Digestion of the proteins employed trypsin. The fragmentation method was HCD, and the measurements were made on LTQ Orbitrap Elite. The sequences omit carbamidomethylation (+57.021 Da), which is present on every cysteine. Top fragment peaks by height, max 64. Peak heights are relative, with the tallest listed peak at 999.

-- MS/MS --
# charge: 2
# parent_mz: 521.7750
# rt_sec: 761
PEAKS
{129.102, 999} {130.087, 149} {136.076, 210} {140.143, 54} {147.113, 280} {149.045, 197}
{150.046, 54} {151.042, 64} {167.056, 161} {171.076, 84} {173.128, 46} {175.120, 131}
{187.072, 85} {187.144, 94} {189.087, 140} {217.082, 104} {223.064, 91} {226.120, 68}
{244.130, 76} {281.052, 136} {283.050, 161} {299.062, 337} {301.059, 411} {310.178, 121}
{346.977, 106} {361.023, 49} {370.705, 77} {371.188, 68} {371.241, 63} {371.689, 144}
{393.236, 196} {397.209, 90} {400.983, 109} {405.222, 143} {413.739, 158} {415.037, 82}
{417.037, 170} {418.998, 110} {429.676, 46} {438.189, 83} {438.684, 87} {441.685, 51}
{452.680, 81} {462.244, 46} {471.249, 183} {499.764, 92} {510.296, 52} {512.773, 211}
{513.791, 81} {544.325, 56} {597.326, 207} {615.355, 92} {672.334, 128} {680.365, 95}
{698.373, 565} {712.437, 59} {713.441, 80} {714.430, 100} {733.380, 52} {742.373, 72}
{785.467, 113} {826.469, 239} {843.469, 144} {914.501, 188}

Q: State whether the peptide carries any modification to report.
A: None to report.

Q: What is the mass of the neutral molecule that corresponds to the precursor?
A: It is 1041.535 Da, since (m/z − 1.00728) × 2 gives that value.

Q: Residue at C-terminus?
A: K, lysine.

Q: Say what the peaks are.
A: 129.102 y1-18; 698.373 y6; 147.113 y1; 826.469 y7; 512.773 precursor-18^2+; 136.076 immonium Y; 597.326 y5; 471.249 y8^2+; 413.739 y7^2+; 130.087 y1-17; 405.222 y7-17^2+; 189.087 a2; 310.178 y2; 217.082 b2; 680.365 y6-18; 397.209 y3; 510.296 y4; 733.380 b7; 462.244 y8-18^2+

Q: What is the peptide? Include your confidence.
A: {"TDKTSLSYK": "99%"}

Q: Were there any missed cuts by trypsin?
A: Count: 1. Location: after K3.

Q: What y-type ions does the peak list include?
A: y1, y2, y3, y4, y5, y6, y7 and y8.